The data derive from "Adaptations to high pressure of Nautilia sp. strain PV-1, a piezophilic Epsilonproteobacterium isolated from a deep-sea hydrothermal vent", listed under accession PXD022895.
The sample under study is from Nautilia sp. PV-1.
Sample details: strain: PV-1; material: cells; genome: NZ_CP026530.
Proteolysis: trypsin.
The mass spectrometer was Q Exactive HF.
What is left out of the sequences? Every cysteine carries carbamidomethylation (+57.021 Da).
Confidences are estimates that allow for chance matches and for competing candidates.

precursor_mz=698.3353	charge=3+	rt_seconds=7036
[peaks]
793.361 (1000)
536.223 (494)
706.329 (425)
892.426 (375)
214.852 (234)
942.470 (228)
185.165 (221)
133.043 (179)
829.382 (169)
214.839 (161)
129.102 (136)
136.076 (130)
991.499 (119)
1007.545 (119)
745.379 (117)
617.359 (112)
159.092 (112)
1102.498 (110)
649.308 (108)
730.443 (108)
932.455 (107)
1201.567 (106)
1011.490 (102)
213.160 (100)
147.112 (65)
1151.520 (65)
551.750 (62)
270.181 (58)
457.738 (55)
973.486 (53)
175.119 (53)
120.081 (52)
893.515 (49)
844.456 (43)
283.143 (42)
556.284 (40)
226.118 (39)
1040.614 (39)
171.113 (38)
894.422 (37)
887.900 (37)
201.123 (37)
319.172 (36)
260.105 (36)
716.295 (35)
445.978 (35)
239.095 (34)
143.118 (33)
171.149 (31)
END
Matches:
  LGWDKNDICVVSGIGCSGR (0.99)
Formula: C87H141N27O29S2 | Precursor error: +0.5 ppm | Observed mass: 2091.984 Da | Stretches of unproven order: L1-G2, W3-D7, G15-C16, S17-G18
Annotated peaks:
133.043,immonium C(cam)
143.118,a2
159.092,immonium W
171.113,b2
175.119,y1
260.105,y5-17(2+)
319.172,y3
536.223,y5
551.750,b9(2+)
649.308,y6
706.329,y7
793.361,y8
829.382,b7
892.426,y9
942.470,b8
973.486,y10-18
991.499,y10
1102.498,b9
1151.520,y11
1201.567,b10